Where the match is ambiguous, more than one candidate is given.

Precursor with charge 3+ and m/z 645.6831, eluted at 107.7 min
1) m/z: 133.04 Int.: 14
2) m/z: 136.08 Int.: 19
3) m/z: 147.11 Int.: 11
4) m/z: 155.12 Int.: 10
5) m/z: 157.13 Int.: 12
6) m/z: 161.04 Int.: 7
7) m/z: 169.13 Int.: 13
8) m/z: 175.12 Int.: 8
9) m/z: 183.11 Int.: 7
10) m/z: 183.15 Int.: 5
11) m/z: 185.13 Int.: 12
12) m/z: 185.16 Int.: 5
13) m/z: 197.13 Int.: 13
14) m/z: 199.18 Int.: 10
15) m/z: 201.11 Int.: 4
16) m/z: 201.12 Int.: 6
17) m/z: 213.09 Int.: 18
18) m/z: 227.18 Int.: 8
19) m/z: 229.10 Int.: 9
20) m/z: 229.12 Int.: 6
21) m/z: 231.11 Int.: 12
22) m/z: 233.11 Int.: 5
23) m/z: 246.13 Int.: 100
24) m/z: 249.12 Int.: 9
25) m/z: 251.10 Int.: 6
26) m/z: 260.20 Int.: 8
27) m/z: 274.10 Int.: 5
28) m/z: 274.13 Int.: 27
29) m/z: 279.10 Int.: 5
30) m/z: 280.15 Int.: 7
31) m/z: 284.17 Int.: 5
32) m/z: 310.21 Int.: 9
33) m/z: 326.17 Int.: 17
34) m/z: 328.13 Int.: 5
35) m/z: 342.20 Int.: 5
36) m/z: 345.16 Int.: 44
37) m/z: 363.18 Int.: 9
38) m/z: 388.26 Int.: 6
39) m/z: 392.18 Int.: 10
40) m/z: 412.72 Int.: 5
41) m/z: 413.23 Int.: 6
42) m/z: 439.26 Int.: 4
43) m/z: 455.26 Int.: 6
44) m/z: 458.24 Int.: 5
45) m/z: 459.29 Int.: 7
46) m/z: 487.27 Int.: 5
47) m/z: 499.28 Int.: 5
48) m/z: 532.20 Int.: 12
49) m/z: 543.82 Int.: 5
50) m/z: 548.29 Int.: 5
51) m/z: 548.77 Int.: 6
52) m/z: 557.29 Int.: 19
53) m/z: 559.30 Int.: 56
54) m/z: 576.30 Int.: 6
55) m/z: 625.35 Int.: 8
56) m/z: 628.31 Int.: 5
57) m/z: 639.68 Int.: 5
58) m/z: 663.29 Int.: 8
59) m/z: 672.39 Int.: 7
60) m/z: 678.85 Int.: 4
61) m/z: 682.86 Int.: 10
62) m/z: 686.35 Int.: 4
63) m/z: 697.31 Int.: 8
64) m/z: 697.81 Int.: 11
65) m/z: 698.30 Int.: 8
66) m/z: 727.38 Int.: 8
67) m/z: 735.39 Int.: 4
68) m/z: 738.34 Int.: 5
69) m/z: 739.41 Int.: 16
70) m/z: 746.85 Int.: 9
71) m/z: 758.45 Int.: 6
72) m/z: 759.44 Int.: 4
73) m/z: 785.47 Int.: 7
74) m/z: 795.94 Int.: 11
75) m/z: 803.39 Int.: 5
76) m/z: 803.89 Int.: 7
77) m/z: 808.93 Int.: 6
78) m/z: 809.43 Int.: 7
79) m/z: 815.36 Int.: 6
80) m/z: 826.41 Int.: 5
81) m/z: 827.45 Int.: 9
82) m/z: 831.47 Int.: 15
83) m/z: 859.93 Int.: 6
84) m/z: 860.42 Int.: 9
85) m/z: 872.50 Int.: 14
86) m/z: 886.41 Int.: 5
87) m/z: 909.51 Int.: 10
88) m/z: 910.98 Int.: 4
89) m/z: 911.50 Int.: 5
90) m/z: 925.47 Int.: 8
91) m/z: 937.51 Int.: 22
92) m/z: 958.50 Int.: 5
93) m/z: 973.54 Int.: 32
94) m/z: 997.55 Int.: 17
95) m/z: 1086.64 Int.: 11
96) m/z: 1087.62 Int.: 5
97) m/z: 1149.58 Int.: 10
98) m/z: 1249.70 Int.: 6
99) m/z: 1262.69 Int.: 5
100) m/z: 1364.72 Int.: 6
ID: C(+57.02)LALLDYLTNNK(+57.02)AQLK (moderate, 75%) or anything else (very low, 25%)
Precursor neutral mass: 1934.027 Da
Fragment annotation:
| m/z | ion |
|---|---|
| 133.04 | a1 |
| 136.08 | imm. Y |
| 147.11 | y1 |
| 246.13 | a2 |
| 260.20 | y2 |
| 274.13 | b2 |
| 342.20 | internal-LLD |
| 345.16 | b3 |
| 388.26 | y3 |
| 392.18 | internal-LDY |
| 458.24 | b4 |
| 459.29 | y4 |
| 487.27 | y8++ |
| 543.82 | y9++ |
| 625.35 | y10++ |
| 639.68 | precursor-H2O+++ |
| 682.86 | y11++ |
| 686.35 | b6 |
| 758.45 | y6 |
| 795.94 | y13++ |
| 831.47 | y14++ |
| 872.50 | y7 |
| 973.54 | y8 |
| 1086.64 | y9 |
| 1249.70 | y10 |
| 1364.72 | y11 |

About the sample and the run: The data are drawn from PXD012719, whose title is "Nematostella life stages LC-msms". The sample comes from Nematostella vectensis. Proteolysis was carried out with trypsin. Acquisition: HCD on Q Exactive.